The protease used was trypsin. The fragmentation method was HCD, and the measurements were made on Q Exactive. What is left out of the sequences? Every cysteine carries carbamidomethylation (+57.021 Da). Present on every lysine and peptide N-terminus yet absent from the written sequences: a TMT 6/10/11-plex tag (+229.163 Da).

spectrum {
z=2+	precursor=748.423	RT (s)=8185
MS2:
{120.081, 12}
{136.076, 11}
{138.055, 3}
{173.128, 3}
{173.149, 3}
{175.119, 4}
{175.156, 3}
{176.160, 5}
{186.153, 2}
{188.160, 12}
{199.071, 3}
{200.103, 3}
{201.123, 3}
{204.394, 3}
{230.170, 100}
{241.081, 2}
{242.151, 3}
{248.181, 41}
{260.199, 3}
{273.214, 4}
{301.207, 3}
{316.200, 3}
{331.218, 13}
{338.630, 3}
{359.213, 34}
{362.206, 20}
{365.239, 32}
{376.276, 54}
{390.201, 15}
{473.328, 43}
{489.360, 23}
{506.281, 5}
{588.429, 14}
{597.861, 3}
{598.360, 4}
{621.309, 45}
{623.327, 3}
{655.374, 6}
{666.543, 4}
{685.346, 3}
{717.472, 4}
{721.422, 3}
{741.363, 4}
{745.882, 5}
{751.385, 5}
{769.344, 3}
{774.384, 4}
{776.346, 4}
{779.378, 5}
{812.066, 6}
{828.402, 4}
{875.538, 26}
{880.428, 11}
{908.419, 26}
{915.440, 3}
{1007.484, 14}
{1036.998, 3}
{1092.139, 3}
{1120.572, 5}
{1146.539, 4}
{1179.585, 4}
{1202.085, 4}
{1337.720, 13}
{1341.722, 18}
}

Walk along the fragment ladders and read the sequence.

Precursor m/z 748.423 at 2+ works out to 1494.831 Da neutral mass.

y ions: C-terminus first, starting mass water plus a proton (19.018):
y1 376.276: +357.258 = K(+229.16)
y2 489.360: +113.084 = L/I
y3 588.429: +99.069 = V
y4 717.472: +129.043 = E
y6 875.538: +158.066 = tentatively A + S, or G + T, order unknown
Delta (MH+ - last y): 620.30 = residues left unassigned

b series, N-terminal residue first, counted from a proton (1.007):
b1 359.213: +358.206 = E with the terminal +229.16
b2 506.281: +147.068 = F
b3 621.309: +115.028 = D
b5 779.378: +158.069 = tentatively A + S, or G + T, order unknown
b6 908.419: +129.041 = E
b7 1007.484: +99.065 = V
b8 1120.572: +113.088 = L/I
The gap from the last b ion to the whole peptide (MH+, less water) is 357.26, which corresponds to K(+229.16)

These steps get as far as EFD<gap 158.069>EVLK, leaving the gaps open. Mass does not tell L from I, so L stands for either.

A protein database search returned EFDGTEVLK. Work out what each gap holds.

- GT: calculated 158.069, observed 158.069
Total: 1494.834 Da calculated, 1494.831 Da from the precursor.

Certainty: 99%
Fragment annotation: 230.17 [tag ion], 376.28 [y1], 621.31 [b3], 359.21 [b1], 908.42 [b6], 875.54 [y6], 489.36 [y2], 1007.48 [b7], 588.43 [y3], 331.22 [a1], 120.08 [F immonium], 880.43 [a6], 779.38 [b5], 1120.57 [b8], 751.39 [a5], 506.28 [b2], 717.47 [y4]